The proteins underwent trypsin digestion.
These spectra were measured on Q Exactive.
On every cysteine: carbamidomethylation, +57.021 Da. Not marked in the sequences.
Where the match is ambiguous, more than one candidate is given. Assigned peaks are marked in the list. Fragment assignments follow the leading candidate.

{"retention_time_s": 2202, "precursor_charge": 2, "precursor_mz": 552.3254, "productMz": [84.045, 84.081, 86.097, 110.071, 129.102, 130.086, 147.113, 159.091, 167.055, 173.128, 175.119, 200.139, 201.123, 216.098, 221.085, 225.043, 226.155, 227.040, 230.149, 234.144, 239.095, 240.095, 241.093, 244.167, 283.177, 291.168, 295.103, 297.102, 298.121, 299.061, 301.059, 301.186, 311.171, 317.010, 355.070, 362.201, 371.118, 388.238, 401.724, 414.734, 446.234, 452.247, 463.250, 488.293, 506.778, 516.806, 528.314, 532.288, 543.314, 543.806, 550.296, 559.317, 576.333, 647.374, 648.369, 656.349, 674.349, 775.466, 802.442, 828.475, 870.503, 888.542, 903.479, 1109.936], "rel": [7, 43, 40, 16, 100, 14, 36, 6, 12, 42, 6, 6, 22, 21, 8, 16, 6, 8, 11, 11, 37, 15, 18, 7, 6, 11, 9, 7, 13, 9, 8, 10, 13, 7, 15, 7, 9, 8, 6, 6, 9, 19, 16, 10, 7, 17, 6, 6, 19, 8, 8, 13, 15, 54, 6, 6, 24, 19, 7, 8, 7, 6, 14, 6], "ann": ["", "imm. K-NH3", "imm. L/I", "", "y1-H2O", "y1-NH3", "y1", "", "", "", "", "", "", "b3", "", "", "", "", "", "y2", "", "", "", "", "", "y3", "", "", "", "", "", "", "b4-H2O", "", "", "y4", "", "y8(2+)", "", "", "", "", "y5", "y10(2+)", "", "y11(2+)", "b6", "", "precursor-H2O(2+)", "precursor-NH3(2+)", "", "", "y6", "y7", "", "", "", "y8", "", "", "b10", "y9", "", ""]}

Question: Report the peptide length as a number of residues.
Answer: It has 12 residues.

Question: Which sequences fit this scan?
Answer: AGSLKAITAGSK
Probability correct: 99%
Probably co-isolated: SLTKDLGGNAK, charge 2, m/z 552.31; its peaks: b2 (201.123), y5 (446.234), y6 (559.317), y7 (674.349), y8 (802.442)